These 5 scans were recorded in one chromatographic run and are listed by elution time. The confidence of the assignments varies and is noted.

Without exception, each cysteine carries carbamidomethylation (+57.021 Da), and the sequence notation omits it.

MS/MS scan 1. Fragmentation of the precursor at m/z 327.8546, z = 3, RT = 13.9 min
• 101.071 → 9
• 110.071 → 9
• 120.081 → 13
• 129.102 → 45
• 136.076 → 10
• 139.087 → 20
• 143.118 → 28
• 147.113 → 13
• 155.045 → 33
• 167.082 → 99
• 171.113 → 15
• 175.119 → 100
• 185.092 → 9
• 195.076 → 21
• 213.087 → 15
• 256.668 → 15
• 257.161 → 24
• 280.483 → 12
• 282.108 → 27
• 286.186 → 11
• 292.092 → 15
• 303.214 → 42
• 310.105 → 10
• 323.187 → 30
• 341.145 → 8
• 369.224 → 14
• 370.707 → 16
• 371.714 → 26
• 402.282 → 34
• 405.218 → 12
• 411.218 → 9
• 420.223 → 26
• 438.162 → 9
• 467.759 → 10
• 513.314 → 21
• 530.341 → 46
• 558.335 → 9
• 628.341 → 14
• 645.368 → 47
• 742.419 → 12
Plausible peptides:
1) QKPDPAGLR	more likely than not
Ion assignments: 175.119 (y1) | 257.161 (b2) | 513.314 (y5) | 628.341 (y6) | 120.081 (b2-H2O(2+)) | 101.071 (a1)

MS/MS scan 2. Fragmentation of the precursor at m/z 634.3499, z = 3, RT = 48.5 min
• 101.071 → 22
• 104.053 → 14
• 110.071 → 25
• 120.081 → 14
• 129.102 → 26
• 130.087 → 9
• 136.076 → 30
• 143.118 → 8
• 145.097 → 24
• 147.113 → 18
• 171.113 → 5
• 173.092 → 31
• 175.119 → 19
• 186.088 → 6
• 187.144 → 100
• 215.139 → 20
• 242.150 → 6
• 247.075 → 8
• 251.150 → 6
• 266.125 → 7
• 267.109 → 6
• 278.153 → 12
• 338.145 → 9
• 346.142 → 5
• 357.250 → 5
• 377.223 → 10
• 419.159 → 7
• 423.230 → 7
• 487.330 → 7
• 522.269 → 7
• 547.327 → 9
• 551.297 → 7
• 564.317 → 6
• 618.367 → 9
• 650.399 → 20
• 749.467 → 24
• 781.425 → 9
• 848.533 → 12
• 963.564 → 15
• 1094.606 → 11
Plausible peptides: none found

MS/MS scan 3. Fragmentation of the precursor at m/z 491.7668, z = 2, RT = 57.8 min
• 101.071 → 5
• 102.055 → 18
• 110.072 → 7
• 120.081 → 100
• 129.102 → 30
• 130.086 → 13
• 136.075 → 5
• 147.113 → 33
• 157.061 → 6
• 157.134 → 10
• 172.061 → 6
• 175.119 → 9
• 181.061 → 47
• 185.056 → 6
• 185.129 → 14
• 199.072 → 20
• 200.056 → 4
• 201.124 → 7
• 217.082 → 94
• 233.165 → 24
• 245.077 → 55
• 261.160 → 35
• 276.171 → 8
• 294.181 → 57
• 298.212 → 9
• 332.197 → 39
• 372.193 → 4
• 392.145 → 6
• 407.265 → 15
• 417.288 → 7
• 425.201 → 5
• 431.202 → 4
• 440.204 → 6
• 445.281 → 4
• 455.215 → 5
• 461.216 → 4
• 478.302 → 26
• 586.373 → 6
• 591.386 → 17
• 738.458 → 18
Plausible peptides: no confident match

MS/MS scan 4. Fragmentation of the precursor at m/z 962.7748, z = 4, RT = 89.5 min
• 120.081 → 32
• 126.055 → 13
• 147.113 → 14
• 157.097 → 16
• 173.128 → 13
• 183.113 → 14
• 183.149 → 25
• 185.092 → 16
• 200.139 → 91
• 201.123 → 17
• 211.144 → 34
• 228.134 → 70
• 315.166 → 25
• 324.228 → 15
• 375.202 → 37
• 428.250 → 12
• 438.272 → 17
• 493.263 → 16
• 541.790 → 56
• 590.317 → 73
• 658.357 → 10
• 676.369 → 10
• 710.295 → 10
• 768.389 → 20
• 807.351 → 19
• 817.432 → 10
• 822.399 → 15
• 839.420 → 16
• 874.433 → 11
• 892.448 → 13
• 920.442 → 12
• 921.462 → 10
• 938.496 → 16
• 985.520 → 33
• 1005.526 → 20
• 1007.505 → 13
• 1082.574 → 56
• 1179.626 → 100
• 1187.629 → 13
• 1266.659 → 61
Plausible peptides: not identified

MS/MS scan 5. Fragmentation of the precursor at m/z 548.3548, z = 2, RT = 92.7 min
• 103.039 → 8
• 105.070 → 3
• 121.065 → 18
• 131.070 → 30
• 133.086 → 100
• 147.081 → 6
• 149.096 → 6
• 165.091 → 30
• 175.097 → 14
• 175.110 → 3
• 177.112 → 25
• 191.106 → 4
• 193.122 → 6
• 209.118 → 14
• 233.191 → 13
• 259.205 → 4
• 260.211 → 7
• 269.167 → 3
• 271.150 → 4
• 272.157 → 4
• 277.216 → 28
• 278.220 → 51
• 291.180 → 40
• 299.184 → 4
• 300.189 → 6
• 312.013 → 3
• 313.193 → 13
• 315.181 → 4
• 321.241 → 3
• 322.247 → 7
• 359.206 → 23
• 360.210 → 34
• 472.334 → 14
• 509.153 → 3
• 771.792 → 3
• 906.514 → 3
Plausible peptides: not identified

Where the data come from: The digest was prepared with trypsin. Spectra were recorded on Q Exactive Plus using HCD fragmentation.